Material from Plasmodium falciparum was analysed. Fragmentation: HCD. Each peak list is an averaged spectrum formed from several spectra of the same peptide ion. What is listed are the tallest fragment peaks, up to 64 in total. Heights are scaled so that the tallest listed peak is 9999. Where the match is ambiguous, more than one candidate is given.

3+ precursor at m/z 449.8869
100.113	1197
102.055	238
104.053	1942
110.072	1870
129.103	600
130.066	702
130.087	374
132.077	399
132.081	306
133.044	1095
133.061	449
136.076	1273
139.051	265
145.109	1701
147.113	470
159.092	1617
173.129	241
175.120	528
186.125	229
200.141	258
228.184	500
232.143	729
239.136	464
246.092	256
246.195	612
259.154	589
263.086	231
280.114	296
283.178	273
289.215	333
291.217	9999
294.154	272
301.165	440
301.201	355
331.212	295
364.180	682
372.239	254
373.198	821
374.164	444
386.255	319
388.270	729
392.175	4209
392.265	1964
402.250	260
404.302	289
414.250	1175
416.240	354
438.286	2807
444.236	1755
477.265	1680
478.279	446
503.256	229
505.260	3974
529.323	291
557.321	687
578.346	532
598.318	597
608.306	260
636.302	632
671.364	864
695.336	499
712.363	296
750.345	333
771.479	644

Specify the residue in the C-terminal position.
The residue is lysine (K).

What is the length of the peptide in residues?
The peptide is 8 residues long.

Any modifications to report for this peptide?
Yes, it has an iTRAQ 4-plex tag on the N-terminus, carbamidomethylation on C2, carbamidomethylation on C6 and an iTRAQ 4-plex tag on K8.

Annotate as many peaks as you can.
291.217 -> y1 +K[iTRAQ4plex], 438.286 -> y2 +F, 598.318 -> y3 +C[Carbamidomethyl], 712.363 -> y4 +N, 232.143 -> b1 +[iTRAQ4plex]-S, 392.175 -> b2 +C[Carbamidomethyl], 505.260 -> b3 +L, 636.302 -> b4 +M, 750.345 -> b5 +N, 695.336 -> y4-NH3, 374.164 -> b2-H2O, 364.180 -> a2, 477.265 -> a3, 608.306 -> a4, 246.092 -> internal MN, 104.053 -> immonium M, 133.044 -> immonium C(cam), 145.109 -> whole tag

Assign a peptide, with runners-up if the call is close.
[iTRAQ4plex]-SC[Carbamidomethyl]LMNC[Carbamidomethyl]FK[iTRAQ4plex]
Est. probability: 0.99
Other possibilities: none

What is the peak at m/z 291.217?
The peak at m/z 291.217 is y1: the last residue (K), charge 1+.

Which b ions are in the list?
b1, b2, b3, b4 and b5.

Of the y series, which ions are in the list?
y1, y2, y3 and y4.